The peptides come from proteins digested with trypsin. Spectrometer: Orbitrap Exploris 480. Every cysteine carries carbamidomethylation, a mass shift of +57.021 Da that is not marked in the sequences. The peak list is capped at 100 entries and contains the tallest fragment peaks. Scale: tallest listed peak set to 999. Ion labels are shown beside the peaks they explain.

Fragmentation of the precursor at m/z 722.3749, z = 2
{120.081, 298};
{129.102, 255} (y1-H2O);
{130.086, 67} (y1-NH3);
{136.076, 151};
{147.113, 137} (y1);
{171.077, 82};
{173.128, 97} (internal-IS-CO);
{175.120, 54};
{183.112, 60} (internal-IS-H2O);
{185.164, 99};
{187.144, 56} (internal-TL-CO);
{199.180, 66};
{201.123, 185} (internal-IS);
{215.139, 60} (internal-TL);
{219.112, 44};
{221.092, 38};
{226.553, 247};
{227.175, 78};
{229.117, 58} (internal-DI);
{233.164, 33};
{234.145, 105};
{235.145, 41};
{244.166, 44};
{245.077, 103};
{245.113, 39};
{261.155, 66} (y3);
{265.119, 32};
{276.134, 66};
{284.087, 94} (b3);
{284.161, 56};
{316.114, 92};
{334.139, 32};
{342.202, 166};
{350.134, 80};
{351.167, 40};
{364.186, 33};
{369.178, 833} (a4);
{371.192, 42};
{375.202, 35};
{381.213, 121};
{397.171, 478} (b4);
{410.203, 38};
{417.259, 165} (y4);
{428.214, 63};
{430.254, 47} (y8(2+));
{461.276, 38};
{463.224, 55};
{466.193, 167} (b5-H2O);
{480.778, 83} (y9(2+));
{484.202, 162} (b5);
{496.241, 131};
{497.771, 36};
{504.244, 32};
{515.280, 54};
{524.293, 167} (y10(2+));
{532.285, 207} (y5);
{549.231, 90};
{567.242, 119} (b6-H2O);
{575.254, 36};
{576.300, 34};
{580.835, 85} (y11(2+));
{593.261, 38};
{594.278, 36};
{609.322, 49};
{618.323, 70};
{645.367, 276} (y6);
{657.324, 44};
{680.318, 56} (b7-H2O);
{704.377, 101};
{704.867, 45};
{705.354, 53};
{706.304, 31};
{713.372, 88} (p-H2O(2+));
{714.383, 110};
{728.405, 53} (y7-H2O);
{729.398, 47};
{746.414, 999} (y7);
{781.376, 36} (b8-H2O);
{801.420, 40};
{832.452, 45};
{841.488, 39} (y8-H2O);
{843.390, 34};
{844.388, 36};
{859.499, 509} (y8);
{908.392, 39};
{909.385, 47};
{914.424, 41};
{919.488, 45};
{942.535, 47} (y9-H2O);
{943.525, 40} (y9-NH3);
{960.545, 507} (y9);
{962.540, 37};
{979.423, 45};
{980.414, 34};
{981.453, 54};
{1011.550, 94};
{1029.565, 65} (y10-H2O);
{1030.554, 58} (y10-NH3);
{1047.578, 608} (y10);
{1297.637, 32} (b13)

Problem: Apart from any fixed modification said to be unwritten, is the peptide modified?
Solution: Yes. On the peptide: cyclisation to pyroglutamate on the N-terminus.

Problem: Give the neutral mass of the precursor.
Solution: It comes to 1442.735 Da, via (m/z − 1.00728) × 2.

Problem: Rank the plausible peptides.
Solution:
* [Gln->pyro-Glu]-QGDISTLTIDRGGK (high, 99%)